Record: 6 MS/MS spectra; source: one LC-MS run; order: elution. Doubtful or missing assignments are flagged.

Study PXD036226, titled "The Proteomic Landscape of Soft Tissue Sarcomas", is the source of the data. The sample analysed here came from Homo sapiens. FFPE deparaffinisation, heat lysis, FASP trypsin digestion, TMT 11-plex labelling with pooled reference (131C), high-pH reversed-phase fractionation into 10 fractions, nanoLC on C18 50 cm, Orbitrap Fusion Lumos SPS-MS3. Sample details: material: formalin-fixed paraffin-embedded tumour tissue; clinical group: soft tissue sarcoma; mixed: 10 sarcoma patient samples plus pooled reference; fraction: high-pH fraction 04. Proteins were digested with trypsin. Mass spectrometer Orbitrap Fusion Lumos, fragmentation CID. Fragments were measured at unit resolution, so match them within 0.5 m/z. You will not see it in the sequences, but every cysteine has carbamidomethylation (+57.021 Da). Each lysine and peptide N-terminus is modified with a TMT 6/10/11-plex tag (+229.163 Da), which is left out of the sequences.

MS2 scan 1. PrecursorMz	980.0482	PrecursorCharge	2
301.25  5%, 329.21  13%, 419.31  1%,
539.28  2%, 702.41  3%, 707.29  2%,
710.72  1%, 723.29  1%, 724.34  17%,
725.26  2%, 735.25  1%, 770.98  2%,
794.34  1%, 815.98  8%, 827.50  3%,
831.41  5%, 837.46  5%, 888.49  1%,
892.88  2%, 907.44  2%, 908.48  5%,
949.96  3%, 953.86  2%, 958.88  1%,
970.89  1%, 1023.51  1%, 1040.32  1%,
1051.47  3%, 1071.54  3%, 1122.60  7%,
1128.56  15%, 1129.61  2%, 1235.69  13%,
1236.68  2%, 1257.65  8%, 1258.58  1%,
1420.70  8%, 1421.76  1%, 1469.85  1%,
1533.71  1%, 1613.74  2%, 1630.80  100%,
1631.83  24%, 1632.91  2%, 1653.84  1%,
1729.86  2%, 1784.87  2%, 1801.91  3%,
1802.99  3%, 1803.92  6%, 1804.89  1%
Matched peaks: 724.34 (y6), 837.46 (y7 +L), 908.48 (y8 +A), 1071.54 (y9 +Y), 1128.56 (y10 +G), 1257.65 (y11 +E), 1420.70 (y12 +Y), 1630.80 (y14 +PI), 815.98 (y14^2), 329.21 (b1 +V), 539.28 (b3 +PI), 702.41 (b4 +Y), 831.41 (b5 +E), 888.49 (b6 +G), 1051.47 (b7 +Y), 1122.60 (b8 +A), 1235.69 (b9 +L), 827.50 (b13^2), 892.88 (b14^2 +M), 301.25 (a1), 725.26 (y6 iso1), 1129.61 (y10 iso1), 1236.68 (b9 iso1), 1258.58 (y11 iso1), 1421.76 (y12 iso1), 1631.83 (y14 iso1)
Call: VPIYEGYALPHAIMR - 99%
PTMs: only the fixed ones; Mass error: +8.6 ppm; Explained intensity: 85%; Backbone bonds with an ion: 10 of 14; Peptide ends: one end was not made by the enzyme; Stretches of unproven order: P2-I3, P10-I13

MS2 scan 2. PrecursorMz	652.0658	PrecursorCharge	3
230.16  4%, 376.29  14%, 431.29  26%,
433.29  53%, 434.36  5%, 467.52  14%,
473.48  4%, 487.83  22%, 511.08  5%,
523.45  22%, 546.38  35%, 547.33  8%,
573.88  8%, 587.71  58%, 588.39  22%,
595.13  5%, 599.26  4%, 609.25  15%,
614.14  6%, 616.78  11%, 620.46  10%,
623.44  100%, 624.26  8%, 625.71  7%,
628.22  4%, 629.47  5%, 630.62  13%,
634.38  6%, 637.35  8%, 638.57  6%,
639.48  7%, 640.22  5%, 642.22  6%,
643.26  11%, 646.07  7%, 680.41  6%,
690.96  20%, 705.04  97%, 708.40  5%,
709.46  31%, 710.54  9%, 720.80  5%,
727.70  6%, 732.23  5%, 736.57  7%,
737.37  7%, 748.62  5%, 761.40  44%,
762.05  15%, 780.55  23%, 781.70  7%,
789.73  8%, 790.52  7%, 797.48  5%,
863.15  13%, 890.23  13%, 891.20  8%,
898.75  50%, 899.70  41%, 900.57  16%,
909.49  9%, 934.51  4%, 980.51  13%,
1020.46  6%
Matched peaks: 376.29 (y1 +K), 433.29 (y2 +G), 546.38 (y3 +L), 709.46 (y4 +Y), 780.55 (y5 +A), 909.49 (y6 +E), 980.51 (y7 +A), 797.48 (y10^2 +KE(me)I), 431.29 (b3^2 +MKE(me)), 487.83 (b4^2 +I), 523.45 (b5^2 +A), 587.71 (b6^2 +E), 623.44 (b7^2 +A), 705.04 (b8^2 +Y), 761.40 (b9^2 +L), 434.36 (y2 iso1), 710.54 (y4 iso1), 781.70 (y5 iso1)
Call: MKE(me)IAEAYLGK - 85%
PTMs: methylation on E3; Mass error: +9.1 ppm; Explained intensity: 56%; Backbone bonds with an ion: 9 of 10; Source protein: Heat shock cognate 71 kDa protein (HSPA8, P11142); Residues: 127-137; Stretches of unproven order: K2-E3

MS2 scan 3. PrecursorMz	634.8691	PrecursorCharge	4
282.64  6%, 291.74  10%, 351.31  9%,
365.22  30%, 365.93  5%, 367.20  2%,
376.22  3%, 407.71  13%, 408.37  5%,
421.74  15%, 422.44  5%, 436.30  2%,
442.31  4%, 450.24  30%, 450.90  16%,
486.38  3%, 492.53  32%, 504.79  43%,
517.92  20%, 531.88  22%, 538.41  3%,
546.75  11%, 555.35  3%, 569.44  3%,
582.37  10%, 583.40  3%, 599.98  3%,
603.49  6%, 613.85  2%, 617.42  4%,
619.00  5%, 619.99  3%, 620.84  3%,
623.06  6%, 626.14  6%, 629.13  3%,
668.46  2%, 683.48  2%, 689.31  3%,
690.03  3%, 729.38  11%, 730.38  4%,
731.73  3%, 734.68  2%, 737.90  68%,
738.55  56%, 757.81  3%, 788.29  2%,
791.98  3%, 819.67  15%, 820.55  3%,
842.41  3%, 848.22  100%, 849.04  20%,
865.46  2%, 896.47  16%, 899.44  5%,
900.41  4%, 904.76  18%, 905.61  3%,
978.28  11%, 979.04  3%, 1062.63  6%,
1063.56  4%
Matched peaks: 737.90 (y10^2), 492.53 (y10^3), 819.67 (y11^2 +Y), 546.75 (y11^3), 848.22 (y12^2 +G), 904.76 (y13^2 +I), 978.28 (y14^2 +F), 367.20 (b1 +H), 582.37 (b3 +SQ), 291.74 (b3^2), 729.38 (b4 +F), 365.22 (b4^2), 842.41 (b5 +I), 421.74 (b5^2), 899.44 (b6 +G), 450.24 (b6^2), 1062.63 (b7 +Y), 531.88 (b7^2), 436.30 (b2-18), 583.40 (b3 iso1), 730.38 (b4 iso1), 900.41 (b6 iso1), 1063.56 (b7 iso1)
Call: HSQFIGYPITLFVE(me)KER - 40% or HSQFIGYPITLFVEKE(me)R - 40%

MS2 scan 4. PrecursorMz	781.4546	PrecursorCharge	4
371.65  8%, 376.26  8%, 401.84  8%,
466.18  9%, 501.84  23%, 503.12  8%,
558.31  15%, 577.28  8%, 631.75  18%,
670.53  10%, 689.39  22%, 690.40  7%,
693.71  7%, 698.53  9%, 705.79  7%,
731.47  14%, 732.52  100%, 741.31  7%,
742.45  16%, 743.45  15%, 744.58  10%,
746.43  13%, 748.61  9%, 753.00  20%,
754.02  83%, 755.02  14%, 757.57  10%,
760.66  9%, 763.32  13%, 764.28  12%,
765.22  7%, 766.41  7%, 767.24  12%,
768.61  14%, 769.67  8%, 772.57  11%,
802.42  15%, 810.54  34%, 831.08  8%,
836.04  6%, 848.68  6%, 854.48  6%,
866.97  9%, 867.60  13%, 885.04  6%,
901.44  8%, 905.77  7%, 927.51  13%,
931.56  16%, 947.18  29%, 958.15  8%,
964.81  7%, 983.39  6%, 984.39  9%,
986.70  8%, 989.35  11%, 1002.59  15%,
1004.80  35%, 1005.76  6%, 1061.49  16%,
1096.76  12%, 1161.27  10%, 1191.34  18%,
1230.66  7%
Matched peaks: 742.45 (y4), 371.65 (y4^2), 754.02 (y11^2), 810.54 (y12^2 +L), 866.97 (y13^2 +I), 947.18 (y14^2 +C), 1004.80 (y15^2 +D), 1096.76 (y17^2 +AL), 1161.27 (y18^2 +E), 689.39 (b5), 802.42 (b6 +L), 931.56 (b7 +E), 1002.59 (b8 +A), 1230.66 (b10 +LD), 1191.34 (b20^2), 848.68 (b14-18^2), 558.31 (b4-18 or b9^2), 690.40 (b5 iso1)
Call: SGTTLLEALDCILPPTRPTDKPLR - 99%
PTMs: only the fixed ones; Mass error: +10.2 ppm; Explained intensity: 39%; Backbone bonds with an ion: 10 of 23; Peptide ends: one end was not made by the enzyme; Stretches of unproven order: S1-L5, P14-D20, K21-R24

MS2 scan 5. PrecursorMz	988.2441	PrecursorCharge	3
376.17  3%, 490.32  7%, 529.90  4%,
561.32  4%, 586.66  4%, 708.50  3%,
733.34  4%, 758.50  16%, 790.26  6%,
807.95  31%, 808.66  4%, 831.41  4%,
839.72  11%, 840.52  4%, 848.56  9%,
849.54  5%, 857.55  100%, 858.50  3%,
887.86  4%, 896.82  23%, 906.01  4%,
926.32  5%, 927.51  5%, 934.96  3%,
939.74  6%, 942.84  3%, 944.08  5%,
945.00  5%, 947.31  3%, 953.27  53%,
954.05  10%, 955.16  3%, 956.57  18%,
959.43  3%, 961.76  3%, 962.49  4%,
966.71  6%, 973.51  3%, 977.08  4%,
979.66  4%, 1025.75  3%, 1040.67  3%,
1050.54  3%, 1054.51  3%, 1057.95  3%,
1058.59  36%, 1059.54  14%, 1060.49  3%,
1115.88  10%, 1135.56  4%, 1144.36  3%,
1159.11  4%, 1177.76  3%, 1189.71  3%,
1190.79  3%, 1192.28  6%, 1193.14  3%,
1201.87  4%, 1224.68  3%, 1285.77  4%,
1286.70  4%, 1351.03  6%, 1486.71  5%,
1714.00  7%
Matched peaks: 561.32 (y3 +GKQ), 733.34 (y5 +GN(deam)), 848.56 (y6 +N(deam)), 1058.59 (y8 +PI), 529.90 (y8^2), 1285.77 (y10 +NL), 966.71 (y16^2), 1189.71 (b7), 708.50 (b9^2 +PE), 790.26 (b10^2 +Y), 839.72 (b11^2 +V), 896.82 (b12^2 +N), 953.27 (b13^2 +L), 1115.88 (b16^2 +PIN(deam)), 1144.36 (b17^2 +G), 1201.87 (b18^2 +N(deam)), 831.41 (y6-17), 849.54 (y6 iso1), 1059.54 (y8 iso1), 1190.79 (b7 iso1)
Call: LKAFLASPEYVNLPIN(deam)GN(deam)GKQ - 98%
PTMs: deamidation on N16 and deamidation on N18; Mass error: +10.8 ppm; Explained intensity: 39%; Backbone bonds with an ion: 11 of 20; Source protein: Glutathione S-transferase P (GSTP1, P09211); Residues: 190-210; Stretches of unproven order: L1-L5, A6-S7, P8-E9, P14-I15, G19-Q21

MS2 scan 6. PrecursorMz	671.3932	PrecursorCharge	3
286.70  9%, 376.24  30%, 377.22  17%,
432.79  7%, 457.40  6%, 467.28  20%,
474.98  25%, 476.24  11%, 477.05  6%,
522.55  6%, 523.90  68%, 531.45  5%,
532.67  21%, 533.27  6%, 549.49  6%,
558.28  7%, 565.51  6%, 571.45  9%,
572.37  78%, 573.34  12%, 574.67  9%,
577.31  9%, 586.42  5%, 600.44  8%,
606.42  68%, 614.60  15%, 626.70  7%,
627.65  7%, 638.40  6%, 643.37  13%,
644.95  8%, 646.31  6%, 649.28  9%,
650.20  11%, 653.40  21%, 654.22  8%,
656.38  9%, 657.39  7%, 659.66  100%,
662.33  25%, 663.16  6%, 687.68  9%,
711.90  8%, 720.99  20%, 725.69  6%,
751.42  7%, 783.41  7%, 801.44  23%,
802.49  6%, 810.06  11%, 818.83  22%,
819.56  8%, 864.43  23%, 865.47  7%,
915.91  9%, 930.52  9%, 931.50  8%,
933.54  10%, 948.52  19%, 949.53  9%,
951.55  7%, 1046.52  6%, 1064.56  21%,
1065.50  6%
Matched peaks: 376.24 (y1 +K), 572.37 (y3 +PV), 286.70 (y3^2), 801.44 (y5 +NN(deam)), 948.52 (y6 +F), 474.98 (y6^2), 531.45 (y7^2 +L), 574.67 (y8^2 +S), 751.42 (b5), 864.43 (b6 +I), 951.55 (b7 +S), 476.24 (b7^2), 1064.56 (b8 +L), 532.67 (b8^2), 606.42 (b9^2 +F), 720.99 (b11^2 +NN(deam)), 818.83 (b13^2 +PV), 930.52 (y6-18), 662.33 (b4-18), 933.54 (b7-18), 467.28 (b7-18^2), 523.90 (b8-18^2), 711.90 (b11-18^2), 810.06 (b13-18^2), 573.34 (y3 iso1), 663.16 (b4-18 iso1), 802.49 (y5 iso1), 865.47 (b6 iso1), 949.53 (y6 iso1), 1065.50 (b8 iso1)
Call: SLYSAISLFNN(deam)PVK - 85% or SLYSAISLFN(deam)NPVK - 15%
PTMs: deamidation on N11; Mass error: +9.0 ppm; Explained intensity: 61%; Backbone bonds with an ion: 7 of 13; Source protein: Asporin (ASPN, Q9BXN1); Residues: 342-355; Stretches of unproven order: S1-A5, N10-N11, P12-V13